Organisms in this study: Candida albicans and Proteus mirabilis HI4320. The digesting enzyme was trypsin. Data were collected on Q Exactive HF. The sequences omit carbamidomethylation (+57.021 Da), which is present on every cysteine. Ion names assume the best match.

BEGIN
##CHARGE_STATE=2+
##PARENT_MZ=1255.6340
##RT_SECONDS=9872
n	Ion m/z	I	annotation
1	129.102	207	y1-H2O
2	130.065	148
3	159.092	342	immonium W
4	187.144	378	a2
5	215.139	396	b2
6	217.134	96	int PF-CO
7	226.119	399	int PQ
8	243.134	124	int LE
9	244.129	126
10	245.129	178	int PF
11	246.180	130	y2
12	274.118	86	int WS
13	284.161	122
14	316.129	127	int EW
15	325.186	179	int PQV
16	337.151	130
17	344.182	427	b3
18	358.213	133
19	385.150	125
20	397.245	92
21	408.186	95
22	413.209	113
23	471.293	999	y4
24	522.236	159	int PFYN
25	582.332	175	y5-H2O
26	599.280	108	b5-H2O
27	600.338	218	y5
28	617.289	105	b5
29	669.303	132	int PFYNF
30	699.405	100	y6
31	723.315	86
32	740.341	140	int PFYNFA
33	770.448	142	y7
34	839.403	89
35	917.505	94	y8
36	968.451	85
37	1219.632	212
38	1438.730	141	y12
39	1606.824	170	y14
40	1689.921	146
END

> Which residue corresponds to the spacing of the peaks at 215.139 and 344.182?
gap=129.043; residue=glutamate (E); residue mass=129.043

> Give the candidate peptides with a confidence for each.
TLEWSISSPAPFYNFAVEPQVK (confidence 99%)

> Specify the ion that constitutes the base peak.
The ion y4 accounts for m/z 471.293: the last 4 residues (PQVK), charge 1+.

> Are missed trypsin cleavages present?
Missed cleavages: none.

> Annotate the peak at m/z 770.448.
Ion: y7. m/z: 770.448. Corresponds to the last 7 residues (AVEPQVK), charge 1+.

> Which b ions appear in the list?
b2, b3 and b5.